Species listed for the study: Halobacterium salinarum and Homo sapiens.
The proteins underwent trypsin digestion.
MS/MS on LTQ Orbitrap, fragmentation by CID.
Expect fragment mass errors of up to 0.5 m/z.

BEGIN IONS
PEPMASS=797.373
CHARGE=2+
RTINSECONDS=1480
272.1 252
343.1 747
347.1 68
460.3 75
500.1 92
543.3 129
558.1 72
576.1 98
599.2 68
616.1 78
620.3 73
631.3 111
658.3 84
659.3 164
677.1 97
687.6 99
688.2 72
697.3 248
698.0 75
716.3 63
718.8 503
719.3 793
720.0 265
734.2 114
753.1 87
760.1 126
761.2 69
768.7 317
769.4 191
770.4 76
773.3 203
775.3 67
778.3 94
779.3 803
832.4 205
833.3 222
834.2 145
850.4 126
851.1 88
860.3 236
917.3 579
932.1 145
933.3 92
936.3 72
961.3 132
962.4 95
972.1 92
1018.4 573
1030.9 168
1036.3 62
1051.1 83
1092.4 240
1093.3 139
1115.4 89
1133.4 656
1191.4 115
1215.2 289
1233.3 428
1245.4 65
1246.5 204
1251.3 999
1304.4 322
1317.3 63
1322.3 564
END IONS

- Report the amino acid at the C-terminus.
  Residue: arginine (R).

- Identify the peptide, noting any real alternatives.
  EAFLDTGSDDTVAPR
Probability correct: 99%

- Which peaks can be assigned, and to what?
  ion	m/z
y3	343.1
y11	1133.4
y9	917.3
y10	1018.4
b13-H2O	1304.4
y2	272.1
y13^2	697.3
y8	860.3
y12	1246.5
y7	773.3
b6-H2O	659.3
y5	543.3
b7	734.2
b5	576.1
b6	677.1
y11-H2O	1115.4
y6	658.3
b9	936.3
y13-H2O^2	688.2
b5-H2O	558.1
b7-H2O	716.3

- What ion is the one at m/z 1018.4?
  Identity of m/z 1018.4: y10 - the last 10 residues (TGSDDTVAPR), charge 1+.